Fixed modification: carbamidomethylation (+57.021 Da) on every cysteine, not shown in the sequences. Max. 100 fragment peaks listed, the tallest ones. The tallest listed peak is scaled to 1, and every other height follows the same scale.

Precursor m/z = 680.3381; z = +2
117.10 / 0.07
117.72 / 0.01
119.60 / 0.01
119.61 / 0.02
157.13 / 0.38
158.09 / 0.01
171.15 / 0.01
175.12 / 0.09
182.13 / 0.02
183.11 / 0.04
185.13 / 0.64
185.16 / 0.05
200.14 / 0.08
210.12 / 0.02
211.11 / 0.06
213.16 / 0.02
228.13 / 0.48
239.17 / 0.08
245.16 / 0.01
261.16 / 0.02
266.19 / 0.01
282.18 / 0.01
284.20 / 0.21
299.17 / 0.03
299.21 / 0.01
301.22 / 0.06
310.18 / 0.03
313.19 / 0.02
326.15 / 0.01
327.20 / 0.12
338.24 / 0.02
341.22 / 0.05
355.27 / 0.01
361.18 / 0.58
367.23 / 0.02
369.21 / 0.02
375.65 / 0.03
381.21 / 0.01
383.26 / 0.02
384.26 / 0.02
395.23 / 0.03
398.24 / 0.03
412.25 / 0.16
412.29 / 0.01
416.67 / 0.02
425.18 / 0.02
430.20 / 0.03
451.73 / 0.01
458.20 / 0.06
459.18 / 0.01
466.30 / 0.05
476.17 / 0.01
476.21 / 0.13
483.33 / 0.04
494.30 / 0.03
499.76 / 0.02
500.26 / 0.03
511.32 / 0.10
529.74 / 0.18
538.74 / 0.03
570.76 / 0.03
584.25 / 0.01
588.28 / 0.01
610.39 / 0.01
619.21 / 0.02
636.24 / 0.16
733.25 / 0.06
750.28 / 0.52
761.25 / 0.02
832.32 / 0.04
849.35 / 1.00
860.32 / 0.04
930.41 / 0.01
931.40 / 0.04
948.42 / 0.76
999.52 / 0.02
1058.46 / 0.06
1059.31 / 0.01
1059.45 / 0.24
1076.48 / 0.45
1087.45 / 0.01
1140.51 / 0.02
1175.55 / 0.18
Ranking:
1) ALVQVVNCN[Deamidated]GER (confident, 99%)
PTMs: deamidation on N9
Calculated mass: 1358.6612 Da
Mass error: +0.3 ppm
Bond coverage: 9 of 11
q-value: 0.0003
Order not fixed by the main ion series: A1-L2, G10-E11
Marked peaks:
a2: 157.13
y1-NH3: 158.09
y1: 175.12
b2: 185.13
int LV-CO: 185.16
int VQ-CO: 200.14
int LV: 213.16
int VQ: 228.13
b3-H2O: 266.19
b3: 284.20
int VVN: 313.19
int VQV: 327.20
int LVQ: 341.22
y3: 361.18
y6 2+: 375.65
a4: 384.26
b4-NH3: 395.23
b4: 412.25
y7-NH3 2+: 416.67
y7 2+: 425.18
y4-H2O: 458.20
y4-NH3: 459.18
y4: 476.21
a5: 483.33
b5-NH3: 494.30
b5: 511.32
y9-H2O 2+: 529.74
y9 2+: 538.74
y10 2+: 588.28
b6: 610.39
y5-NH3: 619.21
y5: 636.24
y6-NH3: 733.25
y6: 750.28
y7-NH3: 832.32
y7: 849.35
y8-H2O: 930.41
y8-NH3: 931.40
y8: 948.42
y9-H2O: 1058.46
y9-NH3: 1059.45
y9: 1076.48
y10: 1175.55

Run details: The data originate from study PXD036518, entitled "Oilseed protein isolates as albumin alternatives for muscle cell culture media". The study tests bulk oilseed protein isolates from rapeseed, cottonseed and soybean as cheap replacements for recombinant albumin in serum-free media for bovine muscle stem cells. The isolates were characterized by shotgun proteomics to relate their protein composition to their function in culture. Conditions of this sample: organism: Glycine max; material: soybean protein isolate; extract: alkaline extraction, acid precipitation, soluble at pH 7.2, ultrafiltration 3 kDa. Proteins were cut into peptides with trypsin. The peptide ions were fragmented by HCD; the mass spectrometer was Orbitrap Exploris 480.